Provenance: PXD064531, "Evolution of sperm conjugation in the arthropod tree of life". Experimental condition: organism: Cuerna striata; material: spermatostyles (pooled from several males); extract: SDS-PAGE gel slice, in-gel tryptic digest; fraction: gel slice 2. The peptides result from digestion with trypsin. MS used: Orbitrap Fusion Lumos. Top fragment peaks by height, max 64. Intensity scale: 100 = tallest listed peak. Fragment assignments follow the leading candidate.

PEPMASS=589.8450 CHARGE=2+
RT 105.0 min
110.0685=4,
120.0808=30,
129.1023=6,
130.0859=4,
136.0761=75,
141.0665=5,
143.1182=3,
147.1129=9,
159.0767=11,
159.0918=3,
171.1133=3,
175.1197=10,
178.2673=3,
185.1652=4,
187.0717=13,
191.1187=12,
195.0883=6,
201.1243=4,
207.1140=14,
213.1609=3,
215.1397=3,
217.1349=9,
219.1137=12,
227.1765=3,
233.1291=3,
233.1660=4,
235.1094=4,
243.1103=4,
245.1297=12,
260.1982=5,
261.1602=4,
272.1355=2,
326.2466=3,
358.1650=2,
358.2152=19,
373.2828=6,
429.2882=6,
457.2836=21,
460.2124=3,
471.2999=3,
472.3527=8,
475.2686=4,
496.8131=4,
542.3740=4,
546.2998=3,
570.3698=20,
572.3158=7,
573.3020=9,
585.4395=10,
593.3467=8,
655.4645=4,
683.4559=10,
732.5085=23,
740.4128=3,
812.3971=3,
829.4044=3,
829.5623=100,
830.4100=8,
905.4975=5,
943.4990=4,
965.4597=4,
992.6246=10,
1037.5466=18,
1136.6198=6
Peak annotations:
mz,ion
147.1129,y1
260.1982,y2
373.2828,y3
472.3527,y4
585.4395,y5
732.5085,y6
829.5623,y7
992.6246,y8
496.8131,y8(2+)
187.0717,b2
129.1023,y1-H2O
130.0859,y1-NH3
159.0767,a2
185.1652,int(LV-CO)
213.1609,int(LV)
217.1349,int(PF-CO)
227.1765,int(LL)
233.1660,int(FL-CO)
245.1297,int(PF)
261.1602,int(FL)
326.2466,int(LVL)
358.2152,int(PFL)
457.2836,int(PFLV)
570.3698,int(PFLVL)
683.4559,int(PFLVLL)
120.0808,immonium F
136.0761,immonium Y
Best hit: GEYPFLVLLK
Match confidence: high, 99%
Modified residues: none | Mass error: +0.6 ppm | Share of listed intensity explained: 68% | Backbone bonds with an ion: 8 of 9 | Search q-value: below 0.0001 | Measured neutral mass: 1177.675 Da